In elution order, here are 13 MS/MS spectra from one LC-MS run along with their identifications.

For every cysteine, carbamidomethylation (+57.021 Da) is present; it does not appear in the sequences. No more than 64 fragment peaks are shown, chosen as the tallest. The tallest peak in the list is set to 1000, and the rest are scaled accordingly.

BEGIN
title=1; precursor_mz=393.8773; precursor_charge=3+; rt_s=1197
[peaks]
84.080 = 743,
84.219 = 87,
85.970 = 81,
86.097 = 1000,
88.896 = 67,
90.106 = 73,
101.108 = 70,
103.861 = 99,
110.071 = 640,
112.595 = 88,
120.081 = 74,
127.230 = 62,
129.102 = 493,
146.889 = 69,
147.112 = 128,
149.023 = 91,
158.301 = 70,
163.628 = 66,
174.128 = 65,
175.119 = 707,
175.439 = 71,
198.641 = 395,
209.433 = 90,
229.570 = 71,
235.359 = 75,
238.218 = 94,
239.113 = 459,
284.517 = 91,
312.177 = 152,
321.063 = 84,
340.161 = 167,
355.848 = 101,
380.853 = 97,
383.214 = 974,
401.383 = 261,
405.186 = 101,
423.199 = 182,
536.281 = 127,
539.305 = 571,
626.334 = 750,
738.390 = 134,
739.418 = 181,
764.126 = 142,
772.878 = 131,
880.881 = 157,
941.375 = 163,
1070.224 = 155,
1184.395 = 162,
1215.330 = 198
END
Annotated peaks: y1 at 175.119 | y2 at 312.177 | y3 at 383.214 | y5 at 539.305 | y6 at 626.334 | y7 at 739.418 | b2 at 239.113 | b3 at 340.161 | b4-H2O at 423.199 | b5-H2O at 536.281 | immonium L/I at 86.097 | immonium H at 110.071
Suggested sequence: THTTISGVAHR
Confidence: 99%
Bond coverage: 8 of 10 | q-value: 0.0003 | Measured neutral mass: 1178.610 Da

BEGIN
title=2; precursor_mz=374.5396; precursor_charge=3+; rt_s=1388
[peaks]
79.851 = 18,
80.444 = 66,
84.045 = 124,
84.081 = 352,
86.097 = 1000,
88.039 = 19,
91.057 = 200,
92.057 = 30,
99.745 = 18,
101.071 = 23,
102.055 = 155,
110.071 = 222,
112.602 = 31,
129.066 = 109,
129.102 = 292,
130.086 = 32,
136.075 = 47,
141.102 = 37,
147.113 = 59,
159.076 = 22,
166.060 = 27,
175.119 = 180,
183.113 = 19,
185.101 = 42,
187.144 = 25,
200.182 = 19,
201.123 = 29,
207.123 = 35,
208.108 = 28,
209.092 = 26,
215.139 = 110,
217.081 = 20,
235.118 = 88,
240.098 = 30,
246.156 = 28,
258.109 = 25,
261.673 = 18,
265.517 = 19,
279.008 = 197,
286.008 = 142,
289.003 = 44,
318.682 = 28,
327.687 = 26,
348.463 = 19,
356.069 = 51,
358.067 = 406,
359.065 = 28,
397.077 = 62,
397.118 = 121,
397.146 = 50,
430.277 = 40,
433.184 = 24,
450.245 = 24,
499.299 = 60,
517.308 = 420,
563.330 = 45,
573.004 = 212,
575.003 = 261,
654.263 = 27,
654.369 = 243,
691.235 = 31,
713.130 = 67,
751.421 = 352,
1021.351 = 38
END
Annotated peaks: y1 at 175.119 | y2 at 246.156 | y4 at 430.277 | y5 at 517.308 | y6 at 654.369 | y6 2+ at 327.687 | y7 at 751.421 | y5-H2O at 499.299 | y6-H2O 2+ at 318.682 | a2 at 215.139 | int SA at 159.076 | int PH-CO at 207.123 | int PH at 235.118 | int EQ-H2O at 240.098 | int EQ at 258.109 | immonium E-H2O at 84.045 | immonium L/I at 86.097 | immonium Q at 101.071 | immonium E at 102.055 | immonium H at 110.071
Suggested sequence: LEQPHSAIAR
Confidence: 99%
Bond coverage: 6 of 9 | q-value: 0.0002 | From protein: Ras-related GTP binding rag A,B/gtr1 (G4V5J2) | Position in protein: 298-307 | Measured neutral mass: 1120.597 Da

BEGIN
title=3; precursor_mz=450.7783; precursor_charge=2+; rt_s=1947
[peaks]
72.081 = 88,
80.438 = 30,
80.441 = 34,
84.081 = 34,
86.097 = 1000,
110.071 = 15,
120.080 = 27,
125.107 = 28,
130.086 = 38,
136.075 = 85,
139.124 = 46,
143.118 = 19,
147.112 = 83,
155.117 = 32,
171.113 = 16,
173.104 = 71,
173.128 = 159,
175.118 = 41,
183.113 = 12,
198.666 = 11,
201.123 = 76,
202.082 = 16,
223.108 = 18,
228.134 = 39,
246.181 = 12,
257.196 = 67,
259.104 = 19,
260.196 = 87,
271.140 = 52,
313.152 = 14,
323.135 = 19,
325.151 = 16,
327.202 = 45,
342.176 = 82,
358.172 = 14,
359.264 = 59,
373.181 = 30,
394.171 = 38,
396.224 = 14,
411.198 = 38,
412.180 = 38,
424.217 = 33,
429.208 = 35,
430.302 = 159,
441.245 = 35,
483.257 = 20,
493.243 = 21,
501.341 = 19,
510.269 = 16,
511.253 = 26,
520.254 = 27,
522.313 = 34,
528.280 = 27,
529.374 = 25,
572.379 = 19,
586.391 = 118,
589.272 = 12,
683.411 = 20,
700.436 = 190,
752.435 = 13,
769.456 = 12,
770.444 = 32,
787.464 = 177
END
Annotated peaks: y1 at 147.112 | y2 at 260.196 | y3 at 359.264 | y4 at 430.302 | y5 at 529.374 | y6 at 586.391 | y7 at 700.436 | y8 at 787.464 | b2 at 201.123 | y1-NH3 at 130.086 | y7-NH3 at 683.411 | y8-H2O at 769.456 | y8-NH3 at 770.444 | b2-H2O at 183.113 | a2 at 173.128 | int VA-CO at 143.118 | int VA at 171.113 | int SN at 202.082 | int GVA at 228.134 | int SNG at 259.104 | int NGV at 271.140 | int GVAV at 327.202 | int NGVA at 342.176 | int SNGV at 358.172 | immonium V at 72.081 | immonium K-NH3 at 84.081 | immonium L/I at 86.097
Suggested sequence: LSNGVAVIK
Confidence: 99%
Bond coverage: 8 of 8 | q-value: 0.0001 | Measured neutral mass: 899.542 Da

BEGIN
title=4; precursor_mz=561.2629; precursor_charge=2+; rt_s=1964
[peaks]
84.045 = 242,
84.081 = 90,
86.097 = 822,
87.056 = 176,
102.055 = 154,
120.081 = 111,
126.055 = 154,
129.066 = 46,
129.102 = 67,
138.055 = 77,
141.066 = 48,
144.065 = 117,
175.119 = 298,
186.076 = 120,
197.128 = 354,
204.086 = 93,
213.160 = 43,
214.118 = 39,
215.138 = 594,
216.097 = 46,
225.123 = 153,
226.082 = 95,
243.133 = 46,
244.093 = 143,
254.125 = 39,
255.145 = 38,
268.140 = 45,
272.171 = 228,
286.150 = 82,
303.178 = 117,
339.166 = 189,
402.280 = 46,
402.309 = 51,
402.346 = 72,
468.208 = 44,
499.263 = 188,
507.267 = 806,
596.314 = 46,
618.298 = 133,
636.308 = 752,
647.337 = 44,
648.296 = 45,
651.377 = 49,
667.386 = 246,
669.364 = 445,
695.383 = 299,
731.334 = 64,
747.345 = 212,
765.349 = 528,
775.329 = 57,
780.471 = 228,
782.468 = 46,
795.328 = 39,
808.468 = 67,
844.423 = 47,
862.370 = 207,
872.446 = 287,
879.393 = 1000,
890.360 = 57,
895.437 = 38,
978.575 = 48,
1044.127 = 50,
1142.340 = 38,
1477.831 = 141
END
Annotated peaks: y1 at 175.119 | y2 at 303.178 | y4 at 507.267 | y5 at 636.308 | y6 at 765.349 | y7 at 879.393 | b2 at 243.133 | y2-NH3 at 286.150 | y5-H2O at 618.298 | y6-H2O at 747.345 | y7-NH3 at 862.370 | b2-H2O at 225.123 | b3-H2O at 339.166 | b4-H2O at 468.208 | a1 at 102.055 | a2 at 215.138 | int NE-CO at 216.097 | int NE-H2O at 226.082 | int NE at 244.093 | immonium E-H2O at 84.045 | immonium L/I at 86.097 | immonium N at 87.056 | immonium F at 120.081
Suggested sequence: ELNEEGFQR
Confidence: 99%
Bond coverage: 6 of 8 | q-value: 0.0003 | Measured neutral mass: 1120.511 Da

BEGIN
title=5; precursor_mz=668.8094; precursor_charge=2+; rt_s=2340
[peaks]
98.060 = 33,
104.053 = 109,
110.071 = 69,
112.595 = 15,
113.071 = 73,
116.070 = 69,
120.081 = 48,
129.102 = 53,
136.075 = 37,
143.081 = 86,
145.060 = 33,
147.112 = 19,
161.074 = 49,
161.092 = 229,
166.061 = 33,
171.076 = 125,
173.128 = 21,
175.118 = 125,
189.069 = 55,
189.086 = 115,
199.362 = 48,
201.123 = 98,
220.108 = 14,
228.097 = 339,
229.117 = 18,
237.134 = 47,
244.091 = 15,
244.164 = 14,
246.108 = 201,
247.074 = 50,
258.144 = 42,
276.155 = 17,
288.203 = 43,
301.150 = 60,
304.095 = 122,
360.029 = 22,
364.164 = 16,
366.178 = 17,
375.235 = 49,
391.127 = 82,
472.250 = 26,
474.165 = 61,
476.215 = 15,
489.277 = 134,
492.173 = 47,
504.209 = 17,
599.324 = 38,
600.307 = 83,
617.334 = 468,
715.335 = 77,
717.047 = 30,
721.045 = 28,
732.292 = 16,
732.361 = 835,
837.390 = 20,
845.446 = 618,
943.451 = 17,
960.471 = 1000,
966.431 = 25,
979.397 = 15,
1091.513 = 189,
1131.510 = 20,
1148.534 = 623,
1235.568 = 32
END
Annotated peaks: y1 at 175.118 | y2 at 288.203 | y3 at 375.235 | y4 at 489.277 | y5 at 617.334 | y6 at 732.361 | y7 at 845.446 | y8 at 960.471 | y9 at 1091.513 | y10 at 1148.534 | y11 at 1235.568 | b2 at 189.086 | b3 at 246.108 | b5 at 492.173 | y4-NH3 at 472.250 | y5-H2O at 599.324 | y5-NH3 at 600.307 | y6-NH3 at 715.335 | y8-NH3 at 943.451 | y10-NH3 at 1131.510 | b2-H2O at 171.076 | b3-H2O at 228.097 | b5-H2O at 474.165 | a2 at 161.092 | int SG at 145.060 | int GM-CO at 161.074 | int SL-CO at 173.128 | int GM at 189.069 | int SL at 201.123 | int DI at 229.117 | int DQ at 244.091 | int MD at 247.074 | int GMD at 304.095 | int SGMD at 391.127 | immonium M at 104.053
Suggested sequence: TSGMDIDQNSLR
Confidence: 99%
Bond coverage: 11 of 11 | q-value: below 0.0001 | From protein: 16 kDa calcium-binding protein (Q07167) | Position in protein: 104-115 | Measured neutral mass: 1335.604 Da

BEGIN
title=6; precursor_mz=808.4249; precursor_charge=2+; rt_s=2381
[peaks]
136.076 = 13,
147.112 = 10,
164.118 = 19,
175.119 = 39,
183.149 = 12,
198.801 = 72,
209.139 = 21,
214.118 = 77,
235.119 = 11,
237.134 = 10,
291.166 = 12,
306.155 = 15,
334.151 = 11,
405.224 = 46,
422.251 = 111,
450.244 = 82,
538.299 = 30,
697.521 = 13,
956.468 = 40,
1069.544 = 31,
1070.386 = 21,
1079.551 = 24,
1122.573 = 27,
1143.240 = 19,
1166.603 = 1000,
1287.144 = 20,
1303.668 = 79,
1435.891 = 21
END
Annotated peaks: y1 at 175.119 | y4 at 538.299 | y8 at 956.468 | y9 at 1069.544 | y10 at 1166.603 | y11 at 1303.668 | b2 at 214.118 | b4 at 450.244 | a4 at 422.251 | int VH-CO at 209.139 | int HP at 235.119 | int VH at 237.134 | immonium Y at 136.076
Suggested sequence: VNVHPLSTTEYTVR
Confidence: 99%
Bond coverage: 7 of 13 | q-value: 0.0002 | Measured neutral mass: 1614.835 Da

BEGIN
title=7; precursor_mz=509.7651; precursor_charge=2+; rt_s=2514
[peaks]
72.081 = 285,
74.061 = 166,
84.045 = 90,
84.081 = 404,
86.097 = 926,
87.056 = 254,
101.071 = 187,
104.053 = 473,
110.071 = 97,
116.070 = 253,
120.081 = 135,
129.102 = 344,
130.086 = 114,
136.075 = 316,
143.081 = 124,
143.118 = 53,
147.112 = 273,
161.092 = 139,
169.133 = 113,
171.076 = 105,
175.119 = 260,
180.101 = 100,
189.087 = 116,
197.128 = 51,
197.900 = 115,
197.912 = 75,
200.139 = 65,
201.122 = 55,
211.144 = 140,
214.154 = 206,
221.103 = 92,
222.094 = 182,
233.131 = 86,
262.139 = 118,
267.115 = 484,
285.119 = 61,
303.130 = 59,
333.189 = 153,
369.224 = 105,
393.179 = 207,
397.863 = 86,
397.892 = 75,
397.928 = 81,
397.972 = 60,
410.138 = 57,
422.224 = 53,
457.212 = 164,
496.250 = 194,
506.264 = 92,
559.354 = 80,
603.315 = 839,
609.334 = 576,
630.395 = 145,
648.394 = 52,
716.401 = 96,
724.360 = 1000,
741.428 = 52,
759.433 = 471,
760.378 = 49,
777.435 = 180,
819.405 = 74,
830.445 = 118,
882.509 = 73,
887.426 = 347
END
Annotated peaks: y1 at 147.112 | y2 at 262.139 | y3 at 393.179 | y4 at 506.264 | y5 at 603.315 | y6 at 716.401 | y7 at 830.445 | b2 at 189.087 | b3 at 303.130 | y1-H2O at 129.102 | y1-NH3 at 130.086 | b2-H2O at 171.076 | b3-H2O at 285.119 | a2 at 161.092 | int PLMD at 457.212 | immonium T at 74.061 | immonium K-NH3 at 84.081 | immonium L/I at 86.097 | immonium N at 87.056 | immonium M at 104.053
Suggested sequence: STNLPLMDK
Confidence: 99%
Bond coverage: 7 of 8 | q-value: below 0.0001 | Measured neutral mass: 1017.516 Da
Apparently also in the isolation window: MYDLYASR [z=2] - y1 at 175.119 | y3 at 333.189 | b3 at 410.138 | y4 at 496.250 | y5 at 609.334 | y6 at 724.360 | y7 at 887.426

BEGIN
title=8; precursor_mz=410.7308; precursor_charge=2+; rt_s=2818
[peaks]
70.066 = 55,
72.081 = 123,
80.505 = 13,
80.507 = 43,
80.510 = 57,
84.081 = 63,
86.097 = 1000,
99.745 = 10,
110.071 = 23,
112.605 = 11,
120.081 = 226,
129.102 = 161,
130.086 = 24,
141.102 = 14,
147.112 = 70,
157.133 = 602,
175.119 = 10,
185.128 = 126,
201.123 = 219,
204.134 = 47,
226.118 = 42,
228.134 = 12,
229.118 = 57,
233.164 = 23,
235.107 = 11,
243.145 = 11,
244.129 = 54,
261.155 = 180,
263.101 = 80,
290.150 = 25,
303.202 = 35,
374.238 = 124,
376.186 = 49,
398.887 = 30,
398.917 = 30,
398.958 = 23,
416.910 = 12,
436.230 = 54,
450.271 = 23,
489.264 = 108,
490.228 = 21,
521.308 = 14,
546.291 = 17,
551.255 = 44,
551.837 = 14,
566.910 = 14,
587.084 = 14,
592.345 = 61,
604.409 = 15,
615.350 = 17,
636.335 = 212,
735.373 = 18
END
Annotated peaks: y1 at 147.112 | y2 at 261.155 | y3 at 374.238 | y4 at 489.264 | y5 at 636.335 | b2 at 185.128 | y1-H2O at 129.102 | y1-NH3 at 130.086 | y2-H2O at 243.145 | y2-NH3 at 244.129 | a2 at 157.133 | int DI-CO at 201.123 | int IN at 228.134 | int DI at 229.118 | int FD-CO at 235.107 | int FD at 263.101 | int LFD at 376.186 | int FDIN at 490.228 | immonium K-NH3 at 84.081 | immonium L/I at 86.097 | immonium F at 120.081
Suggested sequence: ALFDINK
Confidence: 99%
Bond coverage: 5 of 6 | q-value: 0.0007 | From protein: Putative p30 dbc protein (G4VSY1) | Position in protein: 820-826 | Measured neutral mass: 819.447 Da

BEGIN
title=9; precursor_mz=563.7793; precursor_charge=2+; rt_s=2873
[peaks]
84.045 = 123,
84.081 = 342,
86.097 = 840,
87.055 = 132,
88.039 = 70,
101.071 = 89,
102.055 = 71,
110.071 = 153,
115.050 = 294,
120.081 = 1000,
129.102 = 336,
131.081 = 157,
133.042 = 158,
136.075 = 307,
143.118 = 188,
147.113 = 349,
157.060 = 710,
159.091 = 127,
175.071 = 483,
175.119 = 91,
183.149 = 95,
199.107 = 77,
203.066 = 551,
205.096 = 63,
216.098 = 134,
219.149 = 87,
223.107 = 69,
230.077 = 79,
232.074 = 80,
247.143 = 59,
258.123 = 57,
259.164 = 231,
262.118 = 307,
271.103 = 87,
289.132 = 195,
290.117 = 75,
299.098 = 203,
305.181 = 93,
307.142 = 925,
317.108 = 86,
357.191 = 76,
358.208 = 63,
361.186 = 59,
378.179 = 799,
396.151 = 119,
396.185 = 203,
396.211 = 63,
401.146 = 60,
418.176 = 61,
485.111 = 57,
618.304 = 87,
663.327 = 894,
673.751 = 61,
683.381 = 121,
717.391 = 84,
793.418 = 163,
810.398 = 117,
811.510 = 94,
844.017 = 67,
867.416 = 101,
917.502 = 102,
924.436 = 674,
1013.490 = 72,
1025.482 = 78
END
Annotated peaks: y1 at 147.113 | y3 at 305.181 | y9 at 793.418 | y1-H2O at 129.102 | immonium E-H2O at 84.045 | immonium K-NH3 at 84.081 | immonium E at 102.055 | immonium F at 120.081
Suggested sequence: GEFGGFGAVTGK
Confidence: 90%
Bond coverage: 3 of 11 | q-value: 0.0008 | From protein: Putative retinoblastoma-binding protein 4 (Rbbp4) (A0A3Q0KVE1) | Position in protein: 103-114 | Measured neutral mass: 1125.544 Da
Apparently also in the isolation window: SDGGFVWACK [z=2] - b2 at 203.066 | y2 at 307.142 | b4 at 317.108 | y3 at 378.179 | y5 at 663.327 | y6 at 810.398 | y7 at 867.416 | y8 at 924.436

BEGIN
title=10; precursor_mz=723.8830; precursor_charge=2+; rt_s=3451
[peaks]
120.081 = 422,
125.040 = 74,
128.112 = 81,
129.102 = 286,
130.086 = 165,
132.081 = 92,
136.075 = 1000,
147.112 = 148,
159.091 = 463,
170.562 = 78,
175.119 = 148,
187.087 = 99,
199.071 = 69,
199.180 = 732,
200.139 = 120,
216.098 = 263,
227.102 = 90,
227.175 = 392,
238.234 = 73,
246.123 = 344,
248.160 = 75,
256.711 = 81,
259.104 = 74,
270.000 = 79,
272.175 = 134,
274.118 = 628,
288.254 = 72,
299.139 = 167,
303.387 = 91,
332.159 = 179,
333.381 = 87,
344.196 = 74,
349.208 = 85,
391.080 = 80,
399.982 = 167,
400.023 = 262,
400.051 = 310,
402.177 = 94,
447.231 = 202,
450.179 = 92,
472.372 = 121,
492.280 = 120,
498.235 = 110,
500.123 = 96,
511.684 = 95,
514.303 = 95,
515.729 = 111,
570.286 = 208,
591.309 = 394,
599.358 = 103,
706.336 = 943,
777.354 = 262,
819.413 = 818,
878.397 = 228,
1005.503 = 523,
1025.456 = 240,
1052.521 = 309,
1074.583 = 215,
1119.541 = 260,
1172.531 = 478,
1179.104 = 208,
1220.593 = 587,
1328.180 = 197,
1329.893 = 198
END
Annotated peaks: y1 at 147.112 | y2 at 248.160 | y3 at 349.208 | y5 at 591.309 | y6 at 706.336 | y7 at 819.413 | y8 at 1005.503 | y9 at 1119.541 | y10 at 1220.593 | b2 at 227.175 | y1-H2O at 129.102 | y1-NH3 at 130.086 | a2 at 199.180 | int TNW at 402.177 | immonium W at 159.091
Suggested sequence: LLTNWLDNQTTK
Confidence: 99%
Bond coverage: 9 of 11 | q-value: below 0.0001 | Measured neutral mass: 1445.751 Da

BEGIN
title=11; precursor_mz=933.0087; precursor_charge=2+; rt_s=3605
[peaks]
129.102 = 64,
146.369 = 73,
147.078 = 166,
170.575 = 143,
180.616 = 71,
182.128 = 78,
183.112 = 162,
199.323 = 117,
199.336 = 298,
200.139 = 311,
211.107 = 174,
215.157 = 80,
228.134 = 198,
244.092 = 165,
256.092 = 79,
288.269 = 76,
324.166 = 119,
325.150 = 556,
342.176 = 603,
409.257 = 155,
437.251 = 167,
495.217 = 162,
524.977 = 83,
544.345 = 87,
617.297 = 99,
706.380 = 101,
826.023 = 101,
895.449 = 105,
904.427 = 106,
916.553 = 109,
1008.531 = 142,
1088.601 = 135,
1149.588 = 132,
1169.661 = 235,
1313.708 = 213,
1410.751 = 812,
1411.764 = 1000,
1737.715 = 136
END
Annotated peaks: y8 at 916.553 | y10 at 1088.601 | y12 at 1313.708 | y13 at 1410.751 | b2 at 228.134 | b3 at 342.176 | b11 at 1149.588 | y1-H2O at 129.102 | b2-NH3 at 211.107 | b3-H2O at 324.166 | b3-NH3 at 325.150 | b4-H2O at 437.251 | a2 at 200.139 | int PPQGD at 495.217 | y13 13C at 1411.764
Suggested sequence: QVNLPPQGDISSLIQQK
Confidence: 90%
Bond coverage: 7 of 16 | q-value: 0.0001 | From protein: Transforming growth factor-beta-induced protein ig-h3 (A0A3Q0KT37) | Position in protein: 507-523 | Measured neutral mass: 1864.003 Da

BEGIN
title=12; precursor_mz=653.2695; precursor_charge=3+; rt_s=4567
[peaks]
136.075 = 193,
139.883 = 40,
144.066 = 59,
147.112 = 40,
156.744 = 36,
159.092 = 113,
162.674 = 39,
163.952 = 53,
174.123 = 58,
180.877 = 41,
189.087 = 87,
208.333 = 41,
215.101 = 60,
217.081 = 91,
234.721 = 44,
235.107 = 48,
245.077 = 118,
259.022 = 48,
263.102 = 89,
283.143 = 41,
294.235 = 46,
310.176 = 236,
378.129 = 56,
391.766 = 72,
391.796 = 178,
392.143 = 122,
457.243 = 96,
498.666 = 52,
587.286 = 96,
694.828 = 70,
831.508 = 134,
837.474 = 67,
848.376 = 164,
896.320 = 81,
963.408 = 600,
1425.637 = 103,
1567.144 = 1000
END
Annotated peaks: y1 at 147.112 | y2 at 310.176 | y3 at 457.243 | y6 at 848.376 | y7 at 963.408 | b2 at 217.081 | b9 at 896.320 | a2 at 189.087 | int DFD at 378.129 | int FDE at 392.143 | immonium Y at 136.075
Suggested sequence: DTDTDGSGFVDFDEFYK
Confidence: 90%
Bond coverage: 7 of 16 | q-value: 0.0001 | Measured neutral mass: 1956.787 Da

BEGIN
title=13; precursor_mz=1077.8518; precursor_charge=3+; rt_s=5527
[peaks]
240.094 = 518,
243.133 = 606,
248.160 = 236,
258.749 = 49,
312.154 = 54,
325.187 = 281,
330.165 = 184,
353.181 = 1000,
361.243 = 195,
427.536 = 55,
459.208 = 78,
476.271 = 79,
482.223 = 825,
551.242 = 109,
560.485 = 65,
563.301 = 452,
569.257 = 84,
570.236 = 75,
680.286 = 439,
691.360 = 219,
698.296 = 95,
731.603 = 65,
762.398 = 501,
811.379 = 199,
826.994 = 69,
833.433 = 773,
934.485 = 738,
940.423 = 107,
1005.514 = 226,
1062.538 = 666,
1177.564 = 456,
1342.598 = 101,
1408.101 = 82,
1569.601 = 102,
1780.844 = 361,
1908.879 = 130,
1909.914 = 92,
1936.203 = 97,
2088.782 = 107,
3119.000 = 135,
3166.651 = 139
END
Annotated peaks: y2 at 248.160 | y3 at 361.243 | y4 at 476.271 | y5 at 563.301 | y6 at 691.360 | y7 at 762.398 | y8 at 833.433 | y9 at 934.485 | y10 at 1005.514 | y11 at 1062.538 | y12 at 1177.564 | b2-NH3 at 240.094 | b3-NH3 at 353.181 | b4-NH3 at 482.223 | b5-NH3 at 569.257 | b6-NH3 at 698.296 | b7-NH3 at 811.379 | b8-NH3 at 940.423 | b15-NH3 at 1780.844 | b16-NH3 at 1909.914 | int LE at 243.133 | int LES-H2O at 312.154 | int LES at 330.165 | int LESE at 459.208
Suggested sequence: QQLESELEEVVDRLEEQDGATAAQSDLTK
Confidence: 90%
Bond coverage: 11 of 28 | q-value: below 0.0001 | Measured neutral mass: 3230.534 Da

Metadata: Derived from Schistosoma mansoni. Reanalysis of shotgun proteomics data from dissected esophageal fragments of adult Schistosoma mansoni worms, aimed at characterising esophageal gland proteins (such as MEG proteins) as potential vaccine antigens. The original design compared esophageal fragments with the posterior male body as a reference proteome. Experimental condition: material: esophageal fragment of adult worm; time: adult, 45 days after mouse infection. Proteins were digested with trypsin. Measurements were performed with Q Exactive HF as the instrument.